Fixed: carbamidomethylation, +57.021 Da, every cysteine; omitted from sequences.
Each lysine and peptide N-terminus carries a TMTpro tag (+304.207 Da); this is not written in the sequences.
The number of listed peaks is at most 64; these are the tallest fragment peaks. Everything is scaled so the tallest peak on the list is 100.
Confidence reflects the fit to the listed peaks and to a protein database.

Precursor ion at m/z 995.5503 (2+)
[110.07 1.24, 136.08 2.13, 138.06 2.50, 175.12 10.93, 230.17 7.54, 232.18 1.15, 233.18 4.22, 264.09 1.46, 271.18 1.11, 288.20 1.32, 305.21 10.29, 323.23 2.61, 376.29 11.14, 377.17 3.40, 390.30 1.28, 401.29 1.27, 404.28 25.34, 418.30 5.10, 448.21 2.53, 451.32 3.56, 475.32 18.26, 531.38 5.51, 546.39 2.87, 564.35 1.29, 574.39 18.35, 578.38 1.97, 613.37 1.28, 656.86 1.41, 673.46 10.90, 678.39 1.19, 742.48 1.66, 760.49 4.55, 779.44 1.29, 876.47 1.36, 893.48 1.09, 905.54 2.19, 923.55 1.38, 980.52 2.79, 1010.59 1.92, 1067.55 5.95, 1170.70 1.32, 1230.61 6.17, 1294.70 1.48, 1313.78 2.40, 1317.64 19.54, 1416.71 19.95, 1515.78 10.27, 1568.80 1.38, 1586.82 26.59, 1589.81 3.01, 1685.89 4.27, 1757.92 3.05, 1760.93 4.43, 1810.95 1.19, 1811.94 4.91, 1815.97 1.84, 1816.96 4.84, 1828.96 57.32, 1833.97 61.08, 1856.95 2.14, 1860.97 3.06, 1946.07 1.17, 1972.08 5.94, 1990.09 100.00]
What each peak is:
ion	m/z
y1 +R	175.12
y2 +I	288.20
y3 +L	401.29
y4 +Y	564.35
y5 +N	678.39
y6 +T	779.44
y7 +N	893.48
y8 +S	980.52
y9 +S	1067.55
y10 +Y	1230.61
y11 +S	1317.64
y12 +V	1416.71
y13 +V	1515.78
y14 +A	1586.82
b1 +V	404.28
b2 +A	475.32
b3 +V	574.39
b4 +V	673.46
b5 +S	760.49
b6 +Y	923.55
b7 +S	1010.59
b12	1589.81
b14 +LI	1815.97
y2-NH3	271.18
y14-H2O	1568.80
b5-H2O	742.48
b6-H2O	905.54
b10-H2O	1294.70
b13-NH3	1685.89
a1	376.29
a3	546.39
precursor	1990.09
Y immonium	136.08
whole tag	305.21
Rank 1: VAVVSYSSNTNYLIR (99%)
Formula: C83[13C]7H145N21[15N]2O27
Error: +0.2 ppm
Intensity explained: 62%
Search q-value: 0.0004
Measured neutral mass: 1989.086 Da

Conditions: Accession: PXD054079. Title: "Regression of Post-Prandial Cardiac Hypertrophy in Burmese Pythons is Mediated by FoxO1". The biological source of the sample is Python bivittatus. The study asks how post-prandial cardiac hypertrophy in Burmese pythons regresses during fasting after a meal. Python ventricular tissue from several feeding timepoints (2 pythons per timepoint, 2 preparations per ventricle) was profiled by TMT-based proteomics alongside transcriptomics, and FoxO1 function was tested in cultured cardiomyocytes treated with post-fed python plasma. Sample details: material: heart ventricle tissue; mixed: pooled feeding timepoints (TMT multiplex). Digestion was done with trypsin. The spectra were recorded on Q Exactive HF-X. Peaks come from MaxQuant's processed lists, in which most multiply charged fragments are given as 1+.